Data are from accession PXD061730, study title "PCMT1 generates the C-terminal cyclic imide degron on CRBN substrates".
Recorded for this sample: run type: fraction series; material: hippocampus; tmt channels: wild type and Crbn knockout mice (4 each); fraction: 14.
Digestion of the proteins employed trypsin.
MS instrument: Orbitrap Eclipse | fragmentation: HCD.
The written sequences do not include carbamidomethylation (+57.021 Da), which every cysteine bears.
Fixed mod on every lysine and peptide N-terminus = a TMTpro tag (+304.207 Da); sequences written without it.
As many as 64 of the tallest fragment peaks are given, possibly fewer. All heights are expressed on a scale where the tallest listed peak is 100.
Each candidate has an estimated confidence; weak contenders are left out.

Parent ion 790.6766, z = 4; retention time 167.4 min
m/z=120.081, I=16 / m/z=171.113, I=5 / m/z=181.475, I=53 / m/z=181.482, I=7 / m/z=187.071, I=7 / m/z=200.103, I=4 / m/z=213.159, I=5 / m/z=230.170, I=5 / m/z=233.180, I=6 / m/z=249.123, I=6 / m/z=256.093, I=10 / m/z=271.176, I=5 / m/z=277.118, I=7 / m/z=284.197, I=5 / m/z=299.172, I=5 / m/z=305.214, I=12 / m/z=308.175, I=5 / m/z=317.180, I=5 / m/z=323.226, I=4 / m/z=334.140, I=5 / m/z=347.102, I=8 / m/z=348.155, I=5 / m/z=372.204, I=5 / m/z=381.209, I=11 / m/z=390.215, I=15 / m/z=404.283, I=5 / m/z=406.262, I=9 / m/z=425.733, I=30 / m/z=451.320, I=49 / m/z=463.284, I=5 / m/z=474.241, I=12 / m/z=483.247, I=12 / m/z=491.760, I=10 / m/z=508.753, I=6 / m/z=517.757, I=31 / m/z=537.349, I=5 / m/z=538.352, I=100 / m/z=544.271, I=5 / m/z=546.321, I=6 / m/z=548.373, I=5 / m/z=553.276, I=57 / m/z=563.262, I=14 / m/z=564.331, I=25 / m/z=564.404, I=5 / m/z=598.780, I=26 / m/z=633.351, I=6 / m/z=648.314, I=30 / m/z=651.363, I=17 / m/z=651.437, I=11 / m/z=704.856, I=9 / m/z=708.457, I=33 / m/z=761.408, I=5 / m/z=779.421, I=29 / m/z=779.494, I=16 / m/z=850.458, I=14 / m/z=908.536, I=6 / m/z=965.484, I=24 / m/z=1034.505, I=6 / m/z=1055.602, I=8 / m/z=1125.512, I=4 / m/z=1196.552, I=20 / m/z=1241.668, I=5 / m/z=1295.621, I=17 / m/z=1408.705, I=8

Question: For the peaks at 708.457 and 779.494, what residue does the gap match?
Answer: Observed difference: 71.037. Matching residue: alanine (A). Residue mass: 71.037.

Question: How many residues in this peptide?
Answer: Its length is 26 residues.

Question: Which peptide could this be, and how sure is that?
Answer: TGTSQADCAVLIVAAGVGEFEAGISK
Confidence: near certain

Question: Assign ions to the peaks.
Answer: 120.08 -> imm(F), 171.11 -> internal AV, 187.07 -> internal AD, 200.10 -> internal QA, 213.16 -> internal VL, 249.12 -> internal EF-CO, 277.12 -> internal EF, 284.20 -> internal AVL, 299.17 -> internal VAAG, 305.21 -> tag ion, 334.14 -> internal GEF, 347.10 -> internal ADC, 348.16 -> internal FEA, 406.26 -> b1, 451.32 -> y1, 463.28 -> b2, 538.35 -> y2, 546.32 -> b3-H2O, 564.33 -> b3, 633.35 -> b4-H2O, 651.36 -> b4, 651.44 -> y3, 708.46 -> y4, 761.41 -> b5-H2O, 779.42 -> b5, 779.49 -> y5, 850.46 -> b6, 908.54 -> y6, 965.48 -> b7, 1055.60 -> y7, 1125.51 -> b8, 1196.55 -> b9, 1241.67 -> y9, 1295.62 -> b10, 1408.71 -> b11

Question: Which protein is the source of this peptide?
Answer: Elongation factor 1-alpha 1 (EEF1A1, P68104, Homo sapiens), residues 104 to 129 (not unique: other genes encoding it, 4).

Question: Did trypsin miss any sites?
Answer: Missed sites: 0.

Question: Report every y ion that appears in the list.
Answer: y1, y2, y3, y4, y5, y6, y7 and y9.